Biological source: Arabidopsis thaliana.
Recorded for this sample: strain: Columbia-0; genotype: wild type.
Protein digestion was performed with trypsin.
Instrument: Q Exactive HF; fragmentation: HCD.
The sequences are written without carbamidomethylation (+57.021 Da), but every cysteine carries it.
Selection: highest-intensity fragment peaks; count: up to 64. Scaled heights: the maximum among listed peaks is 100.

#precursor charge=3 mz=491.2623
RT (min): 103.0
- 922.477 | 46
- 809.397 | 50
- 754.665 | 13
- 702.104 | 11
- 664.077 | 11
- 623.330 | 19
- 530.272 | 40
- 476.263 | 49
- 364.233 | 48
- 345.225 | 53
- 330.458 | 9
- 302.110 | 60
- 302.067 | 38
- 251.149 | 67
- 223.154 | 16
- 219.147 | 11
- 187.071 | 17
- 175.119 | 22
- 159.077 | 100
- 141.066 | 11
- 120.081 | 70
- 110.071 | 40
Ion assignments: 175.119: y1 +R, 345.225: y3 +GL, 476.263: y4 +M, 623.330: y5 +F, 809.397: y7 +GE, 922.477: y8 +L, 530.272: y9^2 +H, 187.071: b2 +DA, 159.077: a2, 223.154: int. LH-CO, 251.149: int. LH, 364.233: int. ILH, 110.071: H immonium, 120.081: F immonium
Rank 1: DAILHLGEFMGLR
Confidence in the match: 99%
PTMs: none
Molecular formula: C66H106N18O18S
Monoisotopic mass: 1470.7653 Da
Precursor mass error: -0.2 ppm
Bond coverage: 8 of 12
Precursor neutral mass: 1470.765 Da
Residues the ladder does not order: D1-A2, G7-E8, G11-L12